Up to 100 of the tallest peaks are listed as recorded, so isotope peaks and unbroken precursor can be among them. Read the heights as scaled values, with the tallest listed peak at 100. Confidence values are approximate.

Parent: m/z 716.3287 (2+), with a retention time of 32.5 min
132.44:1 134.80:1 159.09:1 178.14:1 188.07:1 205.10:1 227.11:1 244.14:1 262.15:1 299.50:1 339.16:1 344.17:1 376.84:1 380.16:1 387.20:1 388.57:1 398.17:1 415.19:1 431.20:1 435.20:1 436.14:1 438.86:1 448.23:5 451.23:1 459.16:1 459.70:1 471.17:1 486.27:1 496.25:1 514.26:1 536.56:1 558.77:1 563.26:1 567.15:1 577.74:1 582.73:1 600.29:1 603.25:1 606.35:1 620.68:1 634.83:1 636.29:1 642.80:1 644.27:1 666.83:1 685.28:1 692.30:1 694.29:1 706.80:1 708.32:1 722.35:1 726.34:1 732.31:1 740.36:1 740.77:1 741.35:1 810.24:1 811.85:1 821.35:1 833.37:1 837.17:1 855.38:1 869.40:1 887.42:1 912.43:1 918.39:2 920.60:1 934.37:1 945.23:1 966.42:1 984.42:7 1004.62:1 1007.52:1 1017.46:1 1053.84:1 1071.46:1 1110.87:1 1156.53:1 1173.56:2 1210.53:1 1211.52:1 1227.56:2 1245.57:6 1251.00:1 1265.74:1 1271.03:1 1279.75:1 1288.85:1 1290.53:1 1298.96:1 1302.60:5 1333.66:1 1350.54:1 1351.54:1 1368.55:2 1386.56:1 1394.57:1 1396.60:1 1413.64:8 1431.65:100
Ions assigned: 205.10: y1 +W, 448.23: y3 +SR, 563.26: y4 +D, 692.30: y5 +E, 918.39: y7 +PE, 459.70: y7^2+, 1017.46: y8 +V, 1173.56: y9 +R, 1302.60: y10 +E, 415.19: b3 +EER, 514.26: b4 +V, 740.36: b6 +PE, 869.40: b7 +E, 984.42: b8 +D, 1071.46: b9 +S, 1227.56: b10 +R, 344.17: y2-17, 431.20: y3-17, 1156.53: y9-17, 642.80: y10-18^2+, 398.17: b3-17, 496.25: b4-18, 722.35: b6-18, 966.42: b8-18, 1210.53: b10-17, 387.20: a3, 486.27: a4, 1431.65: parent, 159.09: Imm-W
Sequence: EERVPEEDSRW
Conf.: high
PTMs: none; Precursor error: +0.2 ppm; Intensity explained: 83%; Bond coverage: 9 of 10; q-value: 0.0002; Protein's organism: Homo sapiens; Residues the ladder does not order: P5-E6

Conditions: The biological source of the sample is Homo sapiens. These peptides were analyzed without prior protease digestion. Run on Orbitrap Fusion Lumos.